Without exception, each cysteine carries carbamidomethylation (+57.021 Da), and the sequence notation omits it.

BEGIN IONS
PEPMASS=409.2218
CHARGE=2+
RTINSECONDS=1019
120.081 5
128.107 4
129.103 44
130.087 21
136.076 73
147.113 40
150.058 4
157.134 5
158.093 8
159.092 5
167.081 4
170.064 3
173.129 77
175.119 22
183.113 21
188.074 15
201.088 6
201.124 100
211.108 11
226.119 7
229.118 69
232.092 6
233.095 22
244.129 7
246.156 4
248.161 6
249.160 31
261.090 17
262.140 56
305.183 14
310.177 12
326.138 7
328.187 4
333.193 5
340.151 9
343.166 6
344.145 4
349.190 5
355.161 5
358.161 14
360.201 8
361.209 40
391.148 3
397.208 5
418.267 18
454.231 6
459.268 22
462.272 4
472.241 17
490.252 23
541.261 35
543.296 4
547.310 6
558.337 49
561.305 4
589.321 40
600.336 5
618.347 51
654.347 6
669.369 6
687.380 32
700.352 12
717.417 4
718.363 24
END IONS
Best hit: VEVEVDK, 0.90
PTMs: none
Elemental formula: C35H60N8O14
Precursor error: +7.5 ppm
Intensity explained: 46%
Protein: Protein translocase subunit yajC (Moth_1693, Q2RHU4)
Measured neutral mass: 816.429 Da
Order taken from the database: none
Matched peaks:
147.113: y1
262.140: y2
361.209: y3
490.252: y4
589.321: y5
718.363: y6
229.118: b2
328.187: b3
129.103: y1-H2O
130.087: y1-NH3
244.129: y2-H2O
472.241: y4-H2O
700.352: y6-H2O
211.108: b2-H2O
310.177: b3-H2O
201.124: a2
326.138: int(EVD-H2O)
340.151: int(EVE-H2O)
344.145: int(EVD)
358.161: int(EVE)
Probable second peptide in the scan: MEVVNAR (2+, m/z 409.71): y1 175.119, y2 246.156, b2 261.090, y3 360.201, y4 459.268, y5 558.337, y6 687.380

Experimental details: The sample was sourced from Moorella thermoacetica ATCC 39073. Sample details: strain: ATCC 39073. Proteolytic enzyme: trypsin. How were the spectra acquired? On Orbitrap Fusion Lumos, using HCD.